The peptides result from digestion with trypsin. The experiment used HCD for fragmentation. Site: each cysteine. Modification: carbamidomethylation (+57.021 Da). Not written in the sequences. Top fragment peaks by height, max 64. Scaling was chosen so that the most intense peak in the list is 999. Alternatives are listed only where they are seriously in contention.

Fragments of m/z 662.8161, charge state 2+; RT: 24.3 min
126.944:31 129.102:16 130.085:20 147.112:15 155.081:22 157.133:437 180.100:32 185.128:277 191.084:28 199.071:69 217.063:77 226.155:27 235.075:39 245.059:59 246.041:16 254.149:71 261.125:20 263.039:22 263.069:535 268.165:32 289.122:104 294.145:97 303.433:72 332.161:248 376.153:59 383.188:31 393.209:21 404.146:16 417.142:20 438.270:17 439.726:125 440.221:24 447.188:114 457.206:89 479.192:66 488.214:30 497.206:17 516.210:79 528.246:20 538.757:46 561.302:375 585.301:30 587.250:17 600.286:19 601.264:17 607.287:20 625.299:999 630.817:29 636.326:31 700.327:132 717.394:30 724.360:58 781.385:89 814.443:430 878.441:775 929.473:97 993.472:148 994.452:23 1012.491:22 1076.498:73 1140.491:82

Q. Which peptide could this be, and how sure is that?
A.
#1 AIM(ox)DPGVPAYM(ox)K (0.99)

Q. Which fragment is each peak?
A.
  129.102 y1-H2O+
  130.085 y1-NH3+
  147.112 y1+
  155.081 internal PG
  157.133 a2+
  185.128 b2+
  235.075 internal M(ox)D-CO
  254.149 internal PGV
  261.125 internal IM(ox)
  263.069 internal M(ox)D
  268.165 b3-CH4SO+
  294.145 y2+
  332.161 b3+
  376.153 internal IM(ox)D
  383.188 b4-CH4SO+
  393.209 y3-CH4SO+
  417.142 internal M(ox)DPG
  439.726 y8++
  447.188 b4+
  457.206 y3+
  479.192 internal PAYM(ox)
  528.246 y4+
  561.302 y5-CH4SO+
  585.301 internal PGVPAY
  601.264 b6+
  625.299 y5+
  630.817 prec-CH4SO++
  700.327 b7+
  717.394 y7-CH4SO+
  724.360 y6+
  781.385 y7+
  814.443 y8-CH4SO+
  878.441 y8+
  929.473 y9-CH4SO+
  993.472 y9+
  1076.498 y10-CH4SO+
  1140.491 y10+

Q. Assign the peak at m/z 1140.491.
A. The peak at m/z 1140.491 is assigned to y10+, which represents the last 10 residues (MDPGVPAYMK), charge 1+.

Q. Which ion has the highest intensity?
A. The ion y5+ gives the peak at m/z 625.299; it corresponds to the last 5 residues (PAYMK), charge 1+.